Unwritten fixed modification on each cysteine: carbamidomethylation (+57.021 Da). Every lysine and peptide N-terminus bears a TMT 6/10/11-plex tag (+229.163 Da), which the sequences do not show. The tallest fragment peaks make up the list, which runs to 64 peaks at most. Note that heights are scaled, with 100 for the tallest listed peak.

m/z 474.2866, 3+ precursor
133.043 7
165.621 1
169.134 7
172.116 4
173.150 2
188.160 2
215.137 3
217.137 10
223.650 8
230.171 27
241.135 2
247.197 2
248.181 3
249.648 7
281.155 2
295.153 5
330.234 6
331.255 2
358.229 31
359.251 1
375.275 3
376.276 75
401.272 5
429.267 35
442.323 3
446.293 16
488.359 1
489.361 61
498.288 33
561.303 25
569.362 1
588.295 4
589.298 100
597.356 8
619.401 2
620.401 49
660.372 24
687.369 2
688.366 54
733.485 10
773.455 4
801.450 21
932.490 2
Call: QACVLMIK
Chance of being right: 0.99
Modifications: only the fixed ones; Elemental formula: C57[13C]8H115N13[15N]2O15S2; Calculated monoisotopic mass: 1419.8348 Da; Precursor error: +2.3 ppm; Source protein: Myosin-9 (MYH9, P35579); Location: 738-745; Order taken from the database: none
Ions assigned:
133.043 7 imm C(cam)
165.621 1 none
169.134 7 none
172.116 4 none
173.150 2 none
188.160 2 none
215.137 3 none
217.137 10 none
223.650 8 none
230.171 27 intact tag
241.135 2 none
247.197 2 none
248.181 3 none
249.648 7 none
281.155 2 none
295.153 5 none
330.234 6 a1
331.255 2 none
358.229 31 b1
359.251 1 y1-NH3
375.275 3 none
376.276 75 y1
401.272 5 a2
429.267 35 b2
442.323 3 none
446.293 16 none
488.359 1 none
489.361 61 y2
498.288 33 none
561.303 25 a3
569.362 1 none
588.295 4 none
589.298 100 b3
597.356 8 none
619.401 2 none
620.401 49 y3
660.372 24 a4
687.369 2 none
688.366 54 b4
733.485 10 y4
773.455 4 a5
801.450 21 b5
932.490 2 b6

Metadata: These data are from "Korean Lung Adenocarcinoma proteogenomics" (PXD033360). Biological source: Homo sapiens. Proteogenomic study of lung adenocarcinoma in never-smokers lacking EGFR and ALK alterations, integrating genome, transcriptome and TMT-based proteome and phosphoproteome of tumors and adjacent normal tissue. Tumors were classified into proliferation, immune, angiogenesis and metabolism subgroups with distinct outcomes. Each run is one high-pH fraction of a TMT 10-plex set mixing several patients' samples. Recorded for this sample: material: lung tissue; clinical group: never-smoker lung adenocarcinoma without EGFR or ALK alteration; extract: tryptic peptides, high-pH reversed-phase fraction, global proteome; fraction: 19. Enzymatic digestion was performed using trypsin. Spectra were recorded on Q Exactive using HCD fragmentation.